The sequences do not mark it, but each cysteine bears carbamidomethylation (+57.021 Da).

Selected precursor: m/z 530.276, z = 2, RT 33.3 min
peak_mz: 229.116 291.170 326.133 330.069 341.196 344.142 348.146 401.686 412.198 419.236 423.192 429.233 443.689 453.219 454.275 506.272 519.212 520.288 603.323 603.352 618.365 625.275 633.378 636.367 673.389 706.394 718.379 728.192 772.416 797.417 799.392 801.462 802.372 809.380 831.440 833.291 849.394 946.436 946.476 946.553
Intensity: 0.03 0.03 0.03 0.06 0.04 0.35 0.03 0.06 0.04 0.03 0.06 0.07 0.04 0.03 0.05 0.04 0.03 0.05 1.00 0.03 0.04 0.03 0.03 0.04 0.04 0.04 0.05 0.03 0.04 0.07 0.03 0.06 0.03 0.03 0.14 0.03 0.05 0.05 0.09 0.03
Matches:
- LDDLPSRPF (99%)
Formula: C48H74N12O15
Calculated mass: 1058.5397 Da
Share of listed intensity explained: 60%
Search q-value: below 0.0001
Protein: Helix-turn-helix DNA-binding protein RodZ (rodZ, A0A0H3C4V7)
Location: 74-82
Protein's organism: Caulobacter vibrioides
Termini: one end was not made by the enzyme
Order not fixed by the main ion series: P8-F9
Ion assignments: 603.323 (y5), 344.142 (b3), 831.440 (y7), 946.476 (y8), 797.417 (b7), 454.275 (internal LPSR), 506.272 (y4), 326.133 (b3-H2O), 419.236 (y3), 229.116 (b2)

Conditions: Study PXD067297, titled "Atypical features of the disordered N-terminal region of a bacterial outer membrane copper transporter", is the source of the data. Origin (species): Caulobacter vibrioides NA1000. Experimental condition: strain: NA1000; medium: PYE. Protease used: trypsin. What were the spectra measured on? timsTOF Pro.